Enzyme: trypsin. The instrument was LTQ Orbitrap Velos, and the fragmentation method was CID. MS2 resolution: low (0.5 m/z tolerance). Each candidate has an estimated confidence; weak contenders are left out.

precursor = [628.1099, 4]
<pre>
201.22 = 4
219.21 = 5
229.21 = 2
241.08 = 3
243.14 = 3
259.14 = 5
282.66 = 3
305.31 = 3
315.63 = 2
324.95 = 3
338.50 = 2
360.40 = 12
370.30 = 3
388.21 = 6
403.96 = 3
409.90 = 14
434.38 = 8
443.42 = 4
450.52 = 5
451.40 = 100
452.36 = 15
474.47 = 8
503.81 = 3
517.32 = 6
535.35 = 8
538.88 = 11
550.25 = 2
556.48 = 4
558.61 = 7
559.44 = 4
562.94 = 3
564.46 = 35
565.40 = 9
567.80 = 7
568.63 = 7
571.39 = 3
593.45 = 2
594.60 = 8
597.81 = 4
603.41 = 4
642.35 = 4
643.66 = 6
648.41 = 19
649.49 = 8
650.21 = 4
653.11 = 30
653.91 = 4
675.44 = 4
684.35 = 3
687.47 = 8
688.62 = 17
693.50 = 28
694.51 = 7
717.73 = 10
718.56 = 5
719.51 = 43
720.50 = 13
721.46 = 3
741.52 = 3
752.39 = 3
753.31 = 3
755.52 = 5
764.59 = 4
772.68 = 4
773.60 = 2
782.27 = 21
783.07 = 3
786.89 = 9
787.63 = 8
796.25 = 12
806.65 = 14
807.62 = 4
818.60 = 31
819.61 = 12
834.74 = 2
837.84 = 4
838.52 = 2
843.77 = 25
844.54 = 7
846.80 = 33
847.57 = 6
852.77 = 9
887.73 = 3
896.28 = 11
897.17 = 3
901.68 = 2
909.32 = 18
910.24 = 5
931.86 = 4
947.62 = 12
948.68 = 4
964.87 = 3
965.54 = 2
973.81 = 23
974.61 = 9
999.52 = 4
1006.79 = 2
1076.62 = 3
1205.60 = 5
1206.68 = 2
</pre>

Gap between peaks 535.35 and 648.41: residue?
Peak-to-peak difference 113.06; matches leucine or isoleucine (L/I), residue mass 113.08.

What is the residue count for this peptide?
17 residues long.

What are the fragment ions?
360.40: b4++ | 409.90: b5++ | 451.40: y1 | 452.36: y1 isotope | 474.47: b6++ | 535.35: b2 | 538.88: b7++ | 564.46: y2 | 565.40: y2 isotope | 648.41: b3 | 649.49: b3 isotope | 653.11: y9++ or b9++ | 688.62: b10++ | 693.50: y3 | 694.51: y3 isotope | 717.73: y10++ | 719.51: b4 | 720.50: b4 isotope | 782.27: y11++ | 786.89: b12-H2O++ | 796.25: b12++ | 806.65: y4 | 807.62: y4 isotope | 818.60: b5 | 819.61: b5 isotope | 843.77: b13-H2O++ | 846.80: y12++ | 852.77: b13++ | 896.28: y13++ | 901.68: y5-H2O | 909.32: b14++ | 947.62: b6 | 948.68: b6 isotope | 973.81: b15++ | 1006.79: y6 | 1076.62: b7 | 1205.60: b8 | 1206.68: b8 isotope

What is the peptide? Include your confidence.
[iTRAQ8plex]-ETLAVEEEVAQSLLELK[iTRAQ8plex] (99%)